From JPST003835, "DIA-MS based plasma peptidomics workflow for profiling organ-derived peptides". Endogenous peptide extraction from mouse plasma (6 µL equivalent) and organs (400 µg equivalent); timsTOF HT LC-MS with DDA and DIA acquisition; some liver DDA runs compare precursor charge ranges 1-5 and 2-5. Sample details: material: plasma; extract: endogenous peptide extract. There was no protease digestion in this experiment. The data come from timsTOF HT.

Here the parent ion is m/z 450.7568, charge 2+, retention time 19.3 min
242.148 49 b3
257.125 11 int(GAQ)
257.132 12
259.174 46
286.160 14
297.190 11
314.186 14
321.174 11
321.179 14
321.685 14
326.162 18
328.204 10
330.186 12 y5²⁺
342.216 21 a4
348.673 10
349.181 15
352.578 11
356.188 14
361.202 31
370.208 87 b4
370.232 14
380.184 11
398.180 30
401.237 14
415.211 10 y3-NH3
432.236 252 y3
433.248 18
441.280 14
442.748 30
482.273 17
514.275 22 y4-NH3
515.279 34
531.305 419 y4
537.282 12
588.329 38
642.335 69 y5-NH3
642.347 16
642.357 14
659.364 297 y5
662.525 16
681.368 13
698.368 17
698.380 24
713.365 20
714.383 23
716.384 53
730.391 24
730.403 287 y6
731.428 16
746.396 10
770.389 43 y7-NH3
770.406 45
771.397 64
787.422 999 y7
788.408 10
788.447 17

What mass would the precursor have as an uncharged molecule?
Evaluating 2 × (m/z − 1.00728) gives 899.499 Da.

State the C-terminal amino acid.
Alanine, written A.

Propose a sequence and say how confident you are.
IGAQVWRA, probability 0.99

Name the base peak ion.
It is y7 at m/z 787.422: the last 7 residues (GAQVWRA), charge 1+.